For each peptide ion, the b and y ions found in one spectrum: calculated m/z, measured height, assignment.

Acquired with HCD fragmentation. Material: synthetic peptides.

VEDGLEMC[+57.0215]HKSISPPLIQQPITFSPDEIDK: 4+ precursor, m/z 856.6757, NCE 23
147.113   11 y1
229.118   16 b2
262.140   8 y2
358.677   4 y6 2+
560.929   6 b15 3+
631.319   61 y11 2+
636.318   11 b17 3+
643.293   5 b6
679.004   16 b18 3+
716.346   48 y6
721.691   19 b19 3+
743.837   5 b13 2+
754.042   5 b20 3+
792.363   6 b14 2+
803.378   47 y7
825.419   12 b22 3+
897.432   90 b16 2+
950.447   43 y8
953.974   92 b17 2+
1013.031   5 y18 2+
1018.003   45 b18 2+
1027.519   8 y27 3+
1051.494   99 y9
1082.032   91 b19 2+
1164.578   10 y10
1187.101   8 b21 2+
1261.631   100 y11
1486.667   8 b13

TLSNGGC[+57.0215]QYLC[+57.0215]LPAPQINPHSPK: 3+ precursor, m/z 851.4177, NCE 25
147.113   1 y1
215.139   46 b2
244.166   13 y2
302.171   10 b3
331.198   12 y3
340.180   2 y6 2+
416.214   2 b4
468.257   3 y4
473.235   3 b5
509.277   94 y9 2+
544.796   4 y10 2+
565.309   18 y5
593.322   81 y11 2+
649.864   15 y12 2+
679.352   13 y6
729.880   10 y13 2+
786.422   10 y14 2+
792.436   9 y7
818.346   8 b8
867.953   9 y15 2+
920.495   5 y8
931.983   4 y16 2+
981.409   13 b9
1011.998   8 y17 2+
1017.548   71 y9
1040.509   8 y18 2+
1069.020   16 y19 2+
1088.585   12 y10
1094.494   12 b10
1126.041   12 y20 2+
1169.557   52 y21 2+
1185.637   100 y11
1254.524   11 b11
1298.722   9 y12
1367.608   10 b12
1458.752   7 y13
1535.698   3 b14

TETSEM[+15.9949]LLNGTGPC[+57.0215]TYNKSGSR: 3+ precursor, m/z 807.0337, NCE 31
136.073   14 Y immonium
175.119   25 y1
231.098   100 b2
406.204   30 y4
406.206   30 y7 2+
585.272   39 y10 2+
613.783   47 y11 2+
648.342   26 y6
664.307   26 y12 2+
692.817   52 y13 2+
749.839   74 y14 2+
806.381   79 y15 2+
808.339   32 b7
811.406   20 y7
862.923   37 y16 2+
912.453   20 y8
936.441   42 y17 2+
1044.478   44 y19 2+
1072.484   24 y9
1095.002   23 y20 2+
1169.537   29 y10

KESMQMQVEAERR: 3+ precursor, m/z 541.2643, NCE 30
166.114   10 y2 2+
175.119   10 y1
258.145   4 b2
266.154   4 y4 2+
331.220   3 y2
380.209   2 y6 2+
444.238   1 y7 2+
509.759   5 y8 2+
531.300   3 y4
573.788   8 y9 2+
639.308   8 y10 2+
660.342   1 y5
682.824   91 y11 2+
724.337   1 b12 2+
735.316   1 b6
747.345   100 y12 2+
1291.566   1 b11

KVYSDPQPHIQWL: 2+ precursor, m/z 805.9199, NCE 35
132.102   15 y1
228.171   46 b2
318.181   41 y2
391.234   28 b3
409.706   3 b7 2+
446.240   11 y3
478.266   12 b4
526.762   50 b9 2+
559.324   5 y4
583.304   19 b10 2+
593.293   89 b5
647.333   28 b11 2+
696.383   13 y5
740.373   3 b12 2+
793.436   100 y6
818.404   55 b7
915.457   7 b8
1018.547   53 y8
1052.516   23 b9
1133.574   6 y9
1165.600   22 b10
1220.606   7 y10
1293.659   4 b11
1383.669   13 y11

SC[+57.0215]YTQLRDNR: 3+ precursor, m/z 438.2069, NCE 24
175.119   1 y1
248.070   12 b2
280.649   1 y4 2+
289.162   10 y2
337.191   1 y5 2+
401.220   2 y6 2+
404.189   1 y3
411.133   1 b3
451.744   19 y7 2+
533.275   100 y8 2+
613.291   12 y9 2+
909.425   1 b7

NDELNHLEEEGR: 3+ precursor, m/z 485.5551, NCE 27
175.119   8 y1
230.077   35 b2
232.140   27 y2
359.120   12 b3
361.183   21 y3
366.680   5 y6 2+
435.209   47 y7 2+
483.220   13 b8 2+
490.226   46 y4
492.231   98 y8 2+
548.773   98 y9 2+
613.294   100 y10 2+
619.268   61 y5
670.807   92 y11 2+
732.352   42 y6
869.411   14 y7
983.454   6 y8

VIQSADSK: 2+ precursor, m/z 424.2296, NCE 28
147.113   39 y1
213.160   31 b2
234.145   29 y2
318.153   8 y6 2+
507.241   36 y5
635.299   100 y6
748.384   14 y7

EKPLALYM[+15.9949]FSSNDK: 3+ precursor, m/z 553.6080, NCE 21
147.113   4 y1
258.145   5 b2
262.140   3 y2
275.627   3 y5 2+
326.705   4 b6 2+
349.161   16 y6 2+
376.183   4 y3
408.237   12 b7 2+
422.679   44 y7 2+
463.215   22 y4
468.282   6 b4
481.754   31 b8 2+
504.211   71 y8 2+
539.319   16 b5
550.247   65 y5
555.289   7 b9 2+
560.753   22 y9 2+
596.271   10 y10 2+
598.805   4 b10 2+
652.403   31 b6
652.813   1 y11 2+
697.315   100 y6
701.340   65 y12 2+
756.856   2 b13 2+
765.387   1 y13 2+
815.466   12 b7
844.351   45 y7
962.502   6 b8
1007.414   12 y8
1120.498   1 y9
1191.535   1 y10